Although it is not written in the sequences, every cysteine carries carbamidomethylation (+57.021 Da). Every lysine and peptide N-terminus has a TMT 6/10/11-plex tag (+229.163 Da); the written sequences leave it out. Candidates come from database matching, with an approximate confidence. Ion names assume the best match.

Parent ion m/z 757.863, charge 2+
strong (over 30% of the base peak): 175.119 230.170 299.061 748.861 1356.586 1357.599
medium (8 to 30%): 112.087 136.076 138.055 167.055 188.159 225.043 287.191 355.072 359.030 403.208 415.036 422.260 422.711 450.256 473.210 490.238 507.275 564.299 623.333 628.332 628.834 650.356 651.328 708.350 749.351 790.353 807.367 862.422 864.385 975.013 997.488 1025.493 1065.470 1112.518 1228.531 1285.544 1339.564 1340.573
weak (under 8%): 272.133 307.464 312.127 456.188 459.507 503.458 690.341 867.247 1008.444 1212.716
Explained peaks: {"y1 +R": 175.119, "y4 +GGN": 403.208, "y5 +S": 490.238, "y8 +PGY": 807.367, "y9 +G": 864.385, "y11 +GS": 1008.444, "y12 +G": 1065.470, "y13 +Y": 1228.531, "b1 +G": 287.191, "b2 +Y": 450.256, "b3 +G": 507.275, "b4 +G": 564.299, "b5 +S": 651.328, "b6 +G": 708.350, "b8 +PG": 862.422, "b9 +Y": 1025.493, "b10 +S": 1112.518, "y2-NH3": 272.133, "y5-NH3": 473.210, "y8-NH3": 790.353, "b6-H2O": 690.341, "a2": 422.260, "a5": 623.333, "a9": 997.488, "precursor-H2O++": 748.861, "precursor-NH3++": 749.351, "imm R-NH3": 112.087, "imm Y": 136.076, "tag ion": 230.170}
Putative IDs:
1) GYGGSGPGYSGGNR [99%]
Calculated mass: 1513.7113 Da
Explained intensity: 54%
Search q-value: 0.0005
Neutral mass: 1513.711 Da

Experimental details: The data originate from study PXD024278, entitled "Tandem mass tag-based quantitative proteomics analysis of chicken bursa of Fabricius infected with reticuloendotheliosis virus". This sample is of Gallus gallus origin. Sample conditions: strain: specific-pathogen-free chicken; material: bursa of Fabricius; fraction: 8. Protease: trypsin. Spectra were recorded on Q Exactive Plus using HCD fragmentation.